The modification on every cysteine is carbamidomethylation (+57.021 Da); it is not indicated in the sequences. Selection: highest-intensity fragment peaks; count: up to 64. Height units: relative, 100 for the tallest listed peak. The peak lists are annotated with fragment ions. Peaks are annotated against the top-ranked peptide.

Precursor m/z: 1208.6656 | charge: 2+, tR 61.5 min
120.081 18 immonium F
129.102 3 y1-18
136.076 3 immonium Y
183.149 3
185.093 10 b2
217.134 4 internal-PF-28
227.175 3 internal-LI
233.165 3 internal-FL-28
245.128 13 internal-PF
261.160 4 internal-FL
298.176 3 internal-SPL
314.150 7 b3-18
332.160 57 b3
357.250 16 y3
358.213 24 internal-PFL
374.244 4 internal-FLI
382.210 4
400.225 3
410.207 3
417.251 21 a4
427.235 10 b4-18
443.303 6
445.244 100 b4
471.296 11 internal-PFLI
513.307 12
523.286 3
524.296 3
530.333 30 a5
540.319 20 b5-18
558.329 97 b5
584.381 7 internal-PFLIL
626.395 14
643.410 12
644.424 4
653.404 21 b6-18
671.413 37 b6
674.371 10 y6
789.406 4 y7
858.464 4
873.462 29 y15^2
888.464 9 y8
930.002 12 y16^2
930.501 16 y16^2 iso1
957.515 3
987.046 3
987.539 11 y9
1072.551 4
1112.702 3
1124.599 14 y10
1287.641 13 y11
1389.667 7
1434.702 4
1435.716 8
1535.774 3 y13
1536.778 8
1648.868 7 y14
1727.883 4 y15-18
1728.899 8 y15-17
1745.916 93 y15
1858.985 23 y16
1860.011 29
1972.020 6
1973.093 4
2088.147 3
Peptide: SPFLILPLTFYHVVDETSPLK [almost certain, 99%]
Theoretical neutral mass: 2415.3090 Da | Matched intensity: 84% | Taxon: Homo sapiens | Observed mass: 2415.317 Da | Stretches of unproven order: S1-P2, T9-F10, E16-S18, P19-K21

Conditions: Sample origin: Homo sapiens. Acquired with HCD fragmentation.